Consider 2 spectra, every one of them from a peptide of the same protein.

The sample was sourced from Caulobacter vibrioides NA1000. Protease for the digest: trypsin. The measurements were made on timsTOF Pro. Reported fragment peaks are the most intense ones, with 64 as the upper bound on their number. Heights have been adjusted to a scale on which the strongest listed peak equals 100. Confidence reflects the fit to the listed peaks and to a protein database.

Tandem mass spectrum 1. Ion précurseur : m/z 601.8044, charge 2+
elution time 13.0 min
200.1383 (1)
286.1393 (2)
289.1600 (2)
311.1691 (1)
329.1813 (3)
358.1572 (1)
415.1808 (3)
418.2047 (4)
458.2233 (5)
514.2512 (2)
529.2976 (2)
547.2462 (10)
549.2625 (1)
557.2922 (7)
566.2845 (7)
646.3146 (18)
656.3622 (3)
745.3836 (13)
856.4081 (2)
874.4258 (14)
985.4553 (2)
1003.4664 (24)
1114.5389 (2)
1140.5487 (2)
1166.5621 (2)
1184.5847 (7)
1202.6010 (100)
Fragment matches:
- y2+, 289.1600
- y3+, 418.2047
- y4+, 547.2462
- y5+, 646.3146
- y6+, 745.3836
- y7+, 874.4258
- y8+, 1003.4664
- y9++, 566.2845
- b2+, 200.1383
- b3+, 329.1813
- b4+, 458.2233
- b5+, 557.2922
- b6+, 656.3622
- y7-H2O+, 856.4081
- y8-H2O+, 985.4553
- y9-NH3+, 1114.5389
- b3-H2O+, 311.1691
- a5+, 529.2976
- parent+, 1202.6010
- EEV internal, 358.1572
Match: AKEEVVEENR
Conf.: near certain, 99%

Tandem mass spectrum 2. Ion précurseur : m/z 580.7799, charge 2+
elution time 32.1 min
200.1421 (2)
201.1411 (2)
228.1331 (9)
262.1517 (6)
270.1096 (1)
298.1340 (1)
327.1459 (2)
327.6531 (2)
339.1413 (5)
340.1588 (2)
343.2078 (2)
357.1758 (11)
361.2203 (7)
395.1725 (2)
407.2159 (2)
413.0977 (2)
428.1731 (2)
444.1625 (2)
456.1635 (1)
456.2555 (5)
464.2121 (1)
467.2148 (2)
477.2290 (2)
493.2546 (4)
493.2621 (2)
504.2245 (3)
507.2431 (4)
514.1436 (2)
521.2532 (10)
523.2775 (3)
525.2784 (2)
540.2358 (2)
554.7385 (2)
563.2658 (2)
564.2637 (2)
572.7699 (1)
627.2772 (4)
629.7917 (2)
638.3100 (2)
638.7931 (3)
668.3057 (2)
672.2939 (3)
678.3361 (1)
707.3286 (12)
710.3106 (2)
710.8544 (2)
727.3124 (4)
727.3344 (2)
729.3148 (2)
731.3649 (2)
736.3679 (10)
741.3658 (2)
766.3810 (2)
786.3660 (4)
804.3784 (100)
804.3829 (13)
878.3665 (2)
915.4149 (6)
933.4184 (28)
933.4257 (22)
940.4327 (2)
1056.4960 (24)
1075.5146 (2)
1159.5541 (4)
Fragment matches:
- y2+, 262.1517
- y3+, 361.2203
- y4+, 521.2532
- y5+, 707.3286
- y6+, 804.3829
- y7+, 933.4257
- y7++, 467.2148
- b2+, 228.1331
- b3+, 357.1758
- y3-H2O+, 343.2078
- y4-NH3+, 504.2245
- y6-H2O+, 786.3660
- y7-H2O+, 915.4149
- a2+, 200.1421
Match: NIEPWC(+57.02)VSR
Conf.: near certain, 99%

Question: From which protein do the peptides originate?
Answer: Valine--tRNA ligase (valS, Q9A8N3).

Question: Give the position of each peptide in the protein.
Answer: NIEPWCVSR (417-425), AKEEVVEENR (873-882).

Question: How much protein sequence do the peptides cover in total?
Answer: That is 19 of 906 residues, so 2%.